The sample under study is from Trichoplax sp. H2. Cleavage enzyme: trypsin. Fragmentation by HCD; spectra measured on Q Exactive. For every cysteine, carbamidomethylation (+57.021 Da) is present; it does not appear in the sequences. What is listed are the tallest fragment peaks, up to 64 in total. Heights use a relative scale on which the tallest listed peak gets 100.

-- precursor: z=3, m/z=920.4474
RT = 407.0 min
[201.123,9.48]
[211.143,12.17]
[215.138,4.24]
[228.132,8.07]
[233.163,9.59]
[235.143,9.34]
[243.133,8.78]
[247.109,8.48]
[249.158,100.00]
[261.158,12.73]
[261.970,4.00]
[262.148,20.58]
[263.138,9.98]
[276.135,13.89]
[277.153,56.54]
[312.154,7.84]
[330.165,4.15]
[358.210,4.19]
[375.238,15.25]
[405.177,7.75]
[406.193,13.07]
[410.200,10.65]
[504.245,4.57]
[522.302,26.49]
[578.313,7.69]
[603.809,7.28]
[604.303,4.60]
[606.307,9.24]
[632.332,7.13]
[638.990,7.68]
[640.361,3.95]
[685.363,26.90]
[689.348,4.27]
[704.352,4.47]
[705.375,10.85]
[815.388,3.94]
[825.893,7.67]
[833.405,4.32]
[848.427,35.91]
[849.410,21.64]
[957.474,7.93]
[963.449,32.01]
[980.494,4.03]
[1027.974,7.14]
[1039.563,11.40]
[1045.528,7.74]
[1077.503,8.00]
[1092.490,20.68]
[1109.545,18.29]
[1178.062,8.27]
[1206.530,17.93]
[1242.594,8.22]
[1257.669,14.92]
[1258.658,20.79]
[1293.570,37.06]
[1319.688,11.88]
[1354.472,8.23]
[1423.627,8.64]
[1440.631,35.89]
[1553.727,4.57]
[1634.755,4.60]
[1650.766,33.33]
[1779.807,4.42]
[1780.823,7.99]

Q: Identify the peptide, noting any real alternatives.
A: YLESLVM[Oxidation]KEPIFSNEDYYFLSR 99%

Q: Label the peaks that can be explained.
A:
SL internal: 201.123
PI internal: 211.143
LE-CO internal: 215.138
IF-CO internal: 233.163
LE internal: 243.133
VM[Oxidation] internal: 247.109
a2: 249.158
IF internal: 261.158
y2: 262.148
M[Oxidation]K internal: 276.135
b2: 277.153
LES-H2O internal: 312.154
LES internal: 330.165
y3-NH3: 358.210
y3: 375.238
M[Oxidation]KE internal: 405.177
b3: 406.193
VM[Oxidation]KE internal: 504.245
y4: 522.302
a5: 578.313
b10^2: 603.809
b5: 606.307
y5: 685.363
b6: 705.375
y13^2: 825.893
y6: 848.427
y7: 963.449
b8: 980.494
y16^2: 1027.974
y17^2: 1077.503
y8: 1092.490
b9: 1109.545
y9: 1206.530
y10: 1293.570
b11: 1319.688
y11-NH3: 1423.627
y11: 1440.631
y12: 1553.727
y13: 1650.766
y14: 1779.807
y14 M+1: 1780.823

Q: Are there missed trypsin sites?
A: 1: after K8.

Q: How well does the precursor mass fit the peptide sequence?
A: Computed m/z 920.4473, giving +0.1 ppm error.

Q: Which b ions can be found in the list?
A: b2, b3, b5, b6, b8, b9, b10 and b11.

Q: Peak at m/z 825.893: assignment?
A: m/z 825.893 is due to y13^2, that is, the last 13 residues (PIFSNEDYYFLSR), charge 2+.